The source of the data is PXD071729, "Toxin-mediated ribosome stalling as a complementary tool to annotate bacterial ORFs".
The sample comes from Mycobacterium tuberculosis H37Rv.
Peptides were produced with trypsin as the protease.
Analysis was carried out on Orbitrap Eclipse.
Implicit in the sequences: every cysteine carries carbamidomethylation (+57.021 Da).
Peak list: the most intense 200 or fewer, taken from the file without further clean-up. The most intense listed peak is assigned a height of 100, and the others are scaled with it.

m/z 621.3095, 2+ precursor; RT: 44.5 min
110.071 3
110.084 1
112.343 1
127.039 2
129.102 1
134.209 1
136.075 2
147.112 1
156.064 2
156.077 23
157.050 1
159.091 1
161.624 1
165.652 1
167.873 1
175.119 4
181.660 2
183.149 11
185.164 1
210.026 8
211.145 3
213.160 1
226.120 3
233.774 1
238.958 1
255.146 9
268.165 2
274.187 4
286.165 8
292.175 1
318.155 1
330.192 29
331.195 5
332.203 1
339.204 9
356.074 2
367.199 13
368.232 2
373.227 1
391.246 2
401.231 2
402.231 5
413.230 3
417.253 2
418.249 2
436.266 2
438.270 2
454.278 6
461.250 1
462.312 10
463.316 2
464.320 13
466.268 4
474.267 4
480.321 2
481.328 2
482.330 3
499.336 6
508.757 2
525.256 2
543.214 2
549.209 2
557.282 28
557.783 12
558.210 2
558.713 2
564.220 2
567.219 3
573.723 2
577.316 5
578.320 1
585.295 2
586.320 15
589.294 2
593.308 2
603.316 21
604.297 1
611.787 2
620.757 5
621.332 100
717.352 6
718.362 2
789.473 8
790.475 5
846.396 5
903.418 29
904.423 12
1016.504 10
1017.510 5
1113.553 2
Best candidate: GAPLGEQDAEVR
Reliability: 0.99
Elemental formula: C51H84N16O20
Calculated monoisotopic mass: 1240.6048 Da
Precursor mass error: -0.3 ppm
Explained intensity: 26%
Bonds covered: 9 of 11
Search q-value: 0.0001
Source protein: Bifunctional AAC/APH (Rv3225c, O05841)
Observed mass: 1240.604 Da
Order not fixed by the main ion series: G1-A2, A9-E10
Fragment matches:
m/z 175.119: y1
m/z 226.120: b3
m/z 268.165: int(PLG)
m/z 274.187: y2
m/z 339.204: b4
m/z 474.267: y4
m/z 508.757: y9 2+
m/z 557.282: y10 2+
m/z 557.783: y10 2+ iso1
m/z 589.294: y5
m/z 717.352: y6
m/z 718.362: y6 iso1
m/z 846.396: y7
m/z 903.418: y8
m/z 904.423: y8 iso1
m/z 1016.504: y9
m/z 1017.510: y9 iso1
m/z 1113.553: y10